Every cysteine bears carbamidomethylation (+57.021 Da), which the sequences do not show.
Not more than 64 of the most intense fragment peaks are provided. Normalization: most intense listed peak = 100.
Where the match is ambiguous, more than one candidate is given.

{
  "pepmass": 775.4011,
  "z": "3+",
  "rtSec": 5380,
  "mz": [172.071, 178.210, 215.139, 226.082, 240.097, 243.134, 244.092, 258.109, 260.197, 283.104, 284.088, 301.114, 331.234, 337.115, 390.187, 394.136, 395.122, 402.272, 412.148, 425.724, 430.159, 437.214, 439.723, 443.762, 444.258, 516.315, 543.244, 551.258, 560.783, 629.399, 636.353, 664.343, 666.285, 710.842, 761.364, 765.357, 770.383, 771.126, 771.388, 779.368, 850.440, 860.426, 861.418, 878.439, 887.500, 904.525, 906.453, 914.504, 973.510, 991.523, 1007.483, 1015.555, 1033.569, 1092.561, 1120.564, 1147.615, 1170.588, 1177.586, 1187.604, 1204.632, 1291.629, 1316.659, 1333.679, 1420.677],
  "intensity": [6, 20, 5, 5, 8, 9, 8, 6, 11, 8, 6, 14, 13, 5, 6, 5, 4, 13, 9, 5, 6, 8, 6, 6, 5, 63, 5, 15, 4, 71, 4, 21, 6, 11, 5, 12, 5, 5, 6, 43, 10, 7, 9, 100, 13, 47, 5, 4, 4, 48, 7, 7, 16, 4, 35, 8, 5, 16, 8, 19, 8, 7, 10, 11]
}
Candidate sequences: {"LGEHNIDVLEGNEQFINAAKI": 0.99}
Mods: none
Elemental formula: C102H162N28O34
Calculated monoisotopic mass: 2323.1808 Da
Intensity explained: 85%
Bonds covered: 15 of 20
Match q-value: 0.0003
From protein: Trypsin (P00761)
Protein positions: 58-78
Termini: one end was not made by the enzyme
Order not shown by the fragments: L1-H4, Q14-F15, K20-I21
Fragment annotation: b8 878.439, y6 629.399, y5 516.315, b9 991.523, y8 904.525, b7 779.368, b10 1120.564, b6 664.343, y11 1204.632, y9 1033.569, b11 1177.586, b5 551.258, int(EGN) 301.114, y3 331.234, y4 402.272, y8-NH3 887.500, b13++ 710.842, y2 260.197, b13 1420.677, a8 850.440, y12 1333.679, b8-NH3 861.418, int(LE) 243.134, y11-NH3 1187.604, int(EGN-H2O) 283.104, y10 1147.615, b12 1291.629, b4 437.214, int(EQ-H2O) 240.097, int(NE) 244.092, y9-H2O 1015.555, y12-NH3 1316.659, b8-H2O 860.426, int(GN) 172.071, int(EQ) 258.109, b7++ 390.187, b8++ 439.723, int(EGNE) 430.159, int(LE-CO) 215.139, b7-H2O 761.364, int(NE-H2O) 226.082, y8-NH3++ 444.258, b10++ 560.783, b9-H2O 973.510

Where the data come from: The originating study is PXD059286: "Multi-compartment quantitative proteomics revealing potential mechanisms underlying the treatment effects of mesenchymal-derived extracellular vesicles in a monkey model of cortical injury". The sample material stems from Macaca mulatta. The peptides come from proteins digested with trypsin. The peptide ions were fragmented by HCD; the mass spectrometer was Orbitrap Fusion Lumos.